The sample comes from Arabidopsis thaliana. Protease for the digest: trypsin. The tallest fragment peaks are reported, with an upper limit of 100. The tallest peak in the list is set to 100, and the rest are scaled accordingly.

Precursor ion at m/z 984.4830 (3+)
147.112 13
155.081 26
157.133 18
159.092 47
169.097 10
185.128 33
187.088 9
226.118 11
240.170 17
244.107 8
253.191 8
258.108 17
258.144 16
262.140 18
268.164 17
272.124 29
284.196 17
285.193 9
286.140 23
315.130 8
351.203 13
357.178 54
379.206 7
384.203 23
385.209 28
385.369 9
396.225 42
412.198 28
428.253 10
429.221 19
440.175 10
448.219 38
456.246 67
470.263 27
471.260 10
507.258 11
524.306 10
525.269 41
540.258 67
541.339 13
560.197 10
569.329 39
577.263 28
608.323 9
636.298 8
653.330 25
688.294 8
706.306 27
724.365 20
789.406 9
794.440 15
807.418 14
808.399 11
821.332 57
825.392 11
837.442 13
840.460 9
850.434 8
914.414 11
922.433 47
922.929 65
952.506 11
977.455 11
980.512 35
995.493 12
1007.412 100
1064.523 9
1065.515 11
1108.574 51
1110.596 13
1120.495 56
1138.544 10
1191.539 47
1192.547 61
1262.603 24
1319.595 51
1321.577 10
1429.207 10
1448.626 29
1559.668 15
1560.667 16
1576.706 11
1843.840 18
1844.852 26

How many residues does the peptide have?
Number of residues: 26.

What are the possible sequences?
ALVD[Carbamidomethyl]LPAGWQPGIQEGAALWDEEWDK, good, 90%

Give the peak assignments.
m/z 1007.412: y7
m/z 456.246: b4
m/z 540.258: int. PAGWQ
m/z 922.929: y16 2+ iso1
m/z 1192.547: y9 iso1
m/z 821.332: y6
m/z 1120.495: y8
m/z 1108.574: b10
m/z 1319.595: y11
m/z 159.092: imm. W
m/z 922.433: y16 2+
m/z 1191.539: y9
m/z 396.225: int. QPGI
m/z 525.269: int. PGIQE
m/z 569.329: b5
m/z 448.219: y3
m/z 980.512: b9
m/z 185.128: b2
m/z 1448.626: y12
m/z 272.124: int. VD[Carbamidomethyl]
m/z 577.263: y4
m/z 412.198: int. WQP
m/z 385.209: int. LVD[Carbamidomethyl]
m/z 706.306: y5
m/z 1844.852: y16 iso1
m/z 155.081: int. PG
m/z 286.140: int. D[Carbamidomethyl]L
m/z 1843.840: y16
m/z 262.140: y2
m/z 157.133: a2
m/z 284.196: b3
m/z 268.164: int. PGI
m/z 258.108: int. QE
m/z 258.144: int. D[Carbamidomethyl]L-CO
m/z 1560.667: y13-NH3 iso1
m/z 794.440: b8
m/z 1559.668: y13-NH3
m/z 147.112: y1
m/z 977.455: y17-H2O 2+
m/z 226.118: int. QP
m/z 1576.706: y13
m/z 560.197: int. WDEE
m/z 428.253: a4
m/z 169.097: int. PA
m/z 688.294: y5-H2O
m/z 315.130: int. QEG
m/z 244.107: int. GW

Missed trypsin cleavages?
None were missed.